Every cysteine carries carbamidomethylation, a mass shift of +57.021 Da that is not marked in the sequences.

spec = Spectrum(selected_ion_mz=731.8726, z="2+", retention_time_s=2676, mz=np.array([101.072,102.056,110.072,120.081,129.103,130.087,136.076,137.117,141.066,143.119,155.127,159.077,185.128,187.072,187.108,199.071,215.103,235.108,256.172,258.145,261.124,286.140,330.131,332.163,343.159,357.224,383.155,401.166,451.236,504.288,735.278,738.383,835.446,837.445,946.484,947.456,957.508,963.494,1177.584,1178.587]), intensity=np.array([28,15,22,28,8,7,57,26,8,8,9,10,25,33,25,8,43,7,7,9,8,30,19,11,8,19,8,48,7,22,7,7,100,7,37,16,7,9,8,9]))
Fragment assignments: {"Imm-Q": 101.072, "Imm-F": 120.081, "Imm-Y": 136.076, "y1-H2O": 137.117, "y1": 155.127, "a2": 159.077, "b2": 187.072, "internal DV-CO": 187.108, "internal DV": 215.103, "internal YA": 235.108, "y2": 256.172, "a3": 258.145, "internal PY": 261.124, "b3": 286.140, "internal DVD": 330.131, "internal DVQ": 343.159, "y3": 357.224, "b4-H2O": 383.155, "b4": 401.166, "y4": 504.288, "y6": 738.383, "y7": 835.446, "y8-NH3": 946.484, "y8": 963.494, "y10": 1177.584, "y10 13C": 1178.587}
Best candidate: ADVDVQPYAFTTK[Label:13C(6)15N(2)] [99%]
Molecular formula: C60[13C]6H99N13[15N]2O22
Monoisotopic mass: 1461.7231 Da
Explained intensity: 80%
Bond coverage: 10 of 12
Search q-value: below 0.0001
Protein match: GTP-binding protein 4 (GTPBP4, Q9BZE4)
Neutral mass: 1461.731 Da
Stretches of unproven order: A1-D2, Y8-A9

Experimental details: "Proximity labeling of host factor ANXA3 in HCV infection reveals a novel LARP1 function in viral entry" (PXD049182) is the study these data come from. The protein sample was treated with trypsin for digestion. Instrument: Q Exactive (fragmentation by HCD).